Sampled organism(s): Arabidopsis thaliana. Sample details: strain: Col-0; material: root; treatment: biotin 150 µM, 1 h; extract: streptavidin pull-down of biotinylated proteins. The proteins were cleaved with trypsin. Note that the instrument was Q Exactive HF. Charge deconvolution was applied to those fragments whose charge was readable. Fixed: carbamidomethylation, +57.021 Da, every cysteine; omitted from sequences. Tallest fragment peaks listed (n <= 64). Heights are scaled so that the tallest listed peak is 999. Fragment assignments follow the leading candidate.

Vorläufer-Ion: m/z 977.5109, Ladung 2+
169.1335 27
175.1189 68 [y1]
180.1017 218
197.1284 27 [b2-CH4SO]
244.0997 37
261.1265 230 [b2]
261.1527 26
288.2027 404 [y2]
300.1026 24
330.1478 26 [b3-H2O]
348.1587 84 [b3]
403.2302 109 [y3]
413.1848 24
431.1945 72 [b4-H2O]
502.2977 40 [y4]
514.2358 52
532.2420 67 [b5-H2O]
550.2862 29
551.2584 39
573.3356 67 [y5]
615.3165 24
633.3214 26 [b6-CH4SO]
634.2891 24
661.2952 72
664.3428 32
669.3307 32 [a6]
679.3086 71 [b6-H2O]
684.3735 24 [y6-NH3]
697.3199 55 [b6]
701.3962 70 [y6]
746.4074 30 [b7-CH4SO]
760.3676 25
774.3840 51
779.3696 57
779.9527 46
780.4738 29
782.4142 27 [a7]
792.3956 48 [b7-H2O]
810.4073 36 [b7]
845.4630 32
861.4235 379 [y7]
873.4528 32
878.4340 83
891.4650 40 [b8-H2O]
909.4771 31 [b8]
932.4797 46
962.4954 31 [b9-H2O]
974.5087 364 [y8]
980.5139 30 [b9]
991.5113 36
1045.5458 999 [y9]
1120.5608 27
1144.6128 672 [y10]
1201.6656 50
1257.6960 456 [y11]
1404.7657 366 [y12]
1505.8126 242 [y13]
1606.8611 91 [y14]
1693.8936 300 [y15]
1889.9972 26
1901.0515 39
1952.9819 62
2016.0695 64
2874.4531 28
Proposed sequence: LM[Oxidation]STTFLVAICQAVDLR [almost certain]
PTMs: oxidation on M2 | Calculated mass: 1953.0064 Da | Matched intensity: 80% | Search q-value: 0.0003 | Measured neutral mass: 1953.007 Da | Residues whose order the peaks leave open: L1-M2